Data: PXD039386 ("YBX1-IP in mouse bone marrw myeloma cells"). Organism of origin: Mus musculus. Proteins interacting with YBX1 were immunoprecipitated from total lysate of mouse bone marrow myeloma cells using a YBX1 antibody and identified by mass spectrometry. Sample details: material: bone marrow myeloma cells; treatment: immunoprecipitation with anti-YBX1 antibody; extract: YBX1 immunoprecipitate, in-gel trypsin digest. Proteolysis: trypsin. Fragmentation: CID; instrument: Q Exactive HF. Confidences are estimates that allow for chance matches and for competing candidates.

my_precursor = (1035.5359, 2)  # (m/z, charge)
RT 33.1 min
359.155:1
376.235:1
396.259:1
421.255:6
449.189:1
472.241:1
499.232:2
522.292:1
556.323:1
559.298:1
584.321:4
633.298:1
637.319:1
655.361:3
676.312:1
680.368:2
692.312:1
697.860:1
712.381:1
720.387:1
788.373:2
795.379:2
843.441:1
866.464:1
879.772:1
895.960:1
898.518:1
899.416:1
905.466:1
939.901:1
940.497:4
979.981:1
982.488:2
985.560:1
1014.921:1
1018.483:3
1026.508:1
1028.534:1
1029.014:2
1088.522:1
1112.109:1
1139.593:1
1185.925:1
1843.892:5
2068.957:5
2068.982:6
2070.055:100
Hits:
1. LLH[+57.0215]YAGEVTYSVTGFLDK, probability 80%
2. [+57.0215]-LLHYAGEVTYSVTGFLDK, probability 10%
Interpreted peaks (first sequence): 421.255 (b3) | 522.292 (y4) | 556.323 (a4) | 584.321 (b4) | 637.319 (b11-H2O(2+)) | 655.361 (b5) | 680.368 (y6) | 712.381 (b6) | 866.464 (y8) | 895.960 (b16-H2O(2+)) | 940.497 (b8) | 1026.508 (prec-H2O(2+)) | 1843.892 (y16) | 2070.055 (prec)